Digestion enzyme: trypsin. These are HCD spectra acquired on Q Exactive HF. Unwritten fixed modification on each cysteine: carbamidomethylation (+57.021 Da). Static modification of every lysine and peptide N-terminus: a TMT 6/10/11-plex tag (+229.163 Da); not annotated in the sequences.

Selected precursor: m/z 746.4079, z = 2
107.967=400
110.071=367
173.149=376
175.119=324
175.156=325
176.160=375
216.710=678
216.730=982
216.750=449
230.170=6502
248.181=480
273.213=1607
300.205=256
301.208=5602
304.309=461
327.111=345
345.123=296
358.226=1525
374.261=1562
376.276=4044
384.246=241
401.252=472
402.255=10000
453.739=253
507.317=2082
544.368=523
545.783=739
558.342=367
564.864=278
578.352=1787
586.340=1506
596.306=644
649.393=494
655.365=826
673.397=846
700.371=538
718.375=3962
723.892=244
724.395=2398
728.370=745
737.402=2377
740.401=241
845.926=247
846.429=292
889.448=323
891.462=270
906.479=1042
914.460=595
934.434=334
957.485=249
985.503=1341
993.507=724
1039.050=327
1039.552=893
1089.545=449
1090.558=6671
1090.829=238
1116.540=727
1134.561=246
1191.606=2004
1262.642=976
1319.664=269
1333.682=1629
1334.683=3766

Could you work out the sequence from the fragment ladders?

The precursor at m/z 746.4079, charge 2+, has a neutral mass of 1490.801 Da.

y series, reading in from the C-terminus, initial value water plus a proton (19.018):
y1 376.276: +357.258 = K(+229.16)
y2 507.317: +131.041 = M
y3 578.352: +71.035 = A
y4 649.393: +71.041 = A
y6 906.479: +257.086 = a gap, perhaps C(+57.02) + P, or E + Q
y7 993.507: +87.028 = S
y8 1090.558: +97.051 = P
y9 1191.606: +101.048 = T
End of the y ladder to MH+: 300.20 = A with the terminal +229.16

The b series goes from the N-terminus, and its starting value is a proton (1.007):
b1 301.208: +300.201 = A with the terminal +229.16
b2 402.255: +101.047 = T
b4 586.340: +184.085 = a gap, perhaps P + S
b? 914.460: +328.120 = a stretch that the mass alone does not identify
b? 985.503: +71.043 = A
b? 1116.540: +131.037 = M
From the end of the b ladder to the whole peptide (MH+, less water): 357.26 = K(+229.16)

Result: ATPS<257.086>AAMK, incomplete where a mass is shown.

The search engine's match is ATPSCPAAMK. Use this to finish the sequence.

Gap 257.086 -> C(+57.02)P (257.083)
Total: 1490.799 Da calculated, 1490.801 Da from the precursor.

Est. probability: 99%
Matched peaks: 402.255 is b2, 1090.558 is y8, 230.170 is intact tag, 301.208 is b1, 376.276 is y1, 737.402 is precursor-18(2+), 507.317 is y2, 1191.606 is y9, 578.352 is y3, 273.213 is a1, 374.261 is a2, 586.340 is b4, 985.503 is b8, 906.479 is y6, 545.783 is y8(2+), 1116.540 is b9, 993.507 is y7, 596.306 is y9(2+), 914.460 is b7, 649.393 is y4, 558.342 is a4, 327.111 is internal PSC-18, 889.448 is y6-17, 345.123 is internal PSC, 453.739 is y6(2+), 384.246 is b2-18